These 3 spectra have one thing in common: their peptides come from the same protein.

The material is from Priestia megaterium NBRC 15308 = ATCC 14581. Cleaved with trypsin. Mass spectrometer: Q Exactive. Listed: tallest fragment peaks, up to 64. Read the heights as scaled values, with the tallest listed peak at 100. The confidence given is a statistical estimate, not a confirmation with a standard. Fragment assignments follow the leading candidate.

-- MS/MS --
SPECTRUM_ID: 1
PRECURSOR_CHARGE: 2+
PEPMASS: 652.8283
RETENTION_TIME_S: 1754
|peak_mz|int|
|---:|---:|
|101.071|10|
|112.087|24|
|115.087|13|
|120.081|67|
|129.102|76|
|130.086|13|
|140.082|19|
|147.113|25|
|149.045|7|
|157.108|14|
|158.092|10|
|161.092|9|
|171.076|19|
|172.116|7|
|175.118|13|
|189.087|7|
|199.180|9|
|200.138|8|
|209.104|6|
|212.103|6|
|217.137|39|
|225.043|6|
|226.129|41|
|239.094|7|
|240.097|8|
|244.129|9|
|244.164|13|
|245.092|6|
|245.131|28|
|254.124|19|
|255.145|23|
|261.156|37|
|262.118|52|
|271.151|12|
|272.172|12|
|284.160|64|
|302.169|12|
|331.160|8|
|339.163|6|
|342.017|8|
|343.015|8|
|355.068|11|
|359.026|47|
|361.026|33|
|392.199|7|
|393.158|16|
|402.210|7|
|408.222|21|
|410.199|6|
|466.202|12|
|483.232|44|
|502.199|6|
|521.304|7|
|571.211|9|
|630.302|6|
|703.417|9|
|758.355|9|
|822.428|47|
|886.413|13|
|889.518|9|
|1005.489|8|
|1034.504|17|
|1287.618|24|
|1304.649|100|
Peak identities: y1 = 175.12 | y2 = 272.17 | y6 = 822.43 | y8 = 1034.50 | b2 = 271.15 | b4 = 483.23 | b5 = 630.30 | b6 = 758.36 | b7 = 886.41 | y1-18 = 157.11 | y1-17 = 158.09 | y2-17 = 255.15 | y3-17 = 402.21 | b2-17 = 254.12 | b4-17 = 466.20 | p = 1304.65 | immonium Q = 101.07 | immonium R-17 = 112.09 | immonium F = 120.08
Sequence: RNPDFQQFPR, probability 0.99

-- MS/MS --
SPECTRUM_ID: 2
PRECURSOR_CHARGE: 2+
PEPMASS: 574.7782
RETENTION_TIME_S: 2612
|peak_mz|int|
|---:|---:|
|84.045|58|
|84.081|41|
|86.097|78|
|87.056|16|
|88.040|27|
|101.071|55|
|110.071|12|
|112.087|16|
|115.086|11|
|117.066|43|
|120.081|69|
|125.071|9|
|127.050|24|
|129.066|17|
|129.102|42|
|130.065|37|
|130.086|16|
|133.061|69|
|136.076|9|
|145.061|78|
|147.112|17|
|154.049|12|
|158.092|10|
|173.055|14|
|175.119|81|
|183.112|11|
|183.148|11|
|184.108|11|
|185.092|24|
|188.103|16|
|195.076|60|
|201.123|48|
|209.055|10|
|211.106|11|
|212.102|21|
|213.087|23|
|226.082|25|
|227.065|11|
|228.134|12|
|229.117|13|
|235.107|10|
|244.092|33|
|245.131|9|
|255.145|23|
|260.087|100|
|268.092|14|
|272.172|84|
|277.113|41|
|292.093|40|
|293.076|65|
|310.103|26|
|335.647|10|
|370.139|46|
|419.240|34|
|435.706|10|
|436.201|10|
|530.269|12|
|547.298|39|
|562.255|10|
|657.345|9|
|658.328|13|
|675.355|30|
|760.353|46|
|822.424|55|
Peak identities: y1 = 175.12 | y2 = 272.17 | y3 = 419.24 | y4 = 547.30 | y5 = 675.36 | y6 = 822.42 | b2 = 212.10 | y1-17 = 158.09 | y2-17 = 255.15 | y4-17 = 530.27 | y5-17 = 658.33 | b2-17 = 195.08 | b3-17 = 310.10 | a1 = 87.06 | a2 = 184.11 | immonium Q-17 = 84.05 | immonium D = 88.04 | immonium Q = 101.07 | immonium R-17 = 112.09 | immonium F = 120.08
Sequence: NPDFQQFPR, probability 0.99

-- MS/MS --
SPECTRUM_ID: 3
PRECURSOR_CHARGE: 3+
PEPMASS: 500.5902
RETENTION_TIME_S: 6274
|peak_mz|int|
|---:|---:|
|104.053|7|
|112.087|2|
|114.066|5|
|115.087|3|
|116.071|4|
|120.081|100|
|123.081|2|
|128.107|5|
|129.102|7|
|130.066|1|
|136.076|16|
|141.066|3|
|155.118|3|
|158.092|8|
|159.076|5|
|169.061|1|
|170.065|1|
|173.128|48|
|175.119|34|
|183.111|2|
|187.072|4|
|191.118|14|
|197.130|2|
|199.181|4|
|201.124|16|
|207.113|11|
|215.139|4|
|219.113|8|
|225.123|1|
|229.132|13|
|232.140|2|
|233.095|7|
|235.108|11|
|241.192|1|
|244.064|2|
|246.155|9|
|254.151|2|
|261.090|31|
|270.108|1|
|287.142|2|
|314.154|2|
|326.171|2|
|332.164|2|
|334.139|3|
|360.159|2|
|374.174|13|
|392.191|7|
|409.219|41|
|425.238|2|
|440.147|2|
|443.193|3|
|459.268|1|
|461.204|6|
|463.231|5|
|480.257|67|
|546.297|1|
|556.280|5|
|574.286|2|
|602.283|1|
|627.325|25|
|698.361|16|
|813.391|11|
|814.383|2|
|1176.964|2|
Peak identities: y1 = 175.12 | y2 = 246.16 | y3 = 409.22 | y4 = 480.26 | y5 = 627.33 | y6 = 698.36 | y7 = 813.39 | b2 = 201.12 | b3 = 332.16 | b4 = 461.20 | b5 = 574.29 | y1-17 = 158.09 | y2-17 = 229.13 | y3-17 = 392.19 | y4-17 = 463.23 | b2-18 = 183.11 | b3-18 = 314.15 | b4-18 = 443.19 | b5-18 = 556.28 | a2 = 173.13 | a5 = 546.30 | int DA-28 = 159.08 | int DA = 187.07 | int AF-28 = 191.12 | int AY-28 = 207.11 | int AF = 219.11 | int ME-28 = 233.10 | int AY = 235.11 | int ME = 261.09 | int DAF = 334.14 | int VME = 360.16 | int MEL = 374.17 | immonium M = 104.05 | immonium R-17 = 112.09 | immonium F = 120.08 | immonium Y = 136.08
Sequence: TVMELIDAFAYAR, probability 0.99

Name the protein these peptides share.
1,4-dihydroxy-2-naphthoyl-CoA synthase (menB, A0A0B6AH84).

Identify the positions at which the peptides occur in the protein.
TVMELIDAFAYAR (40-52), RNPDFQQFPR (261-270), NPDFQQFPR (262-270).

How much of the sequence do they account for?
23 of 272 residues; coverage 8%.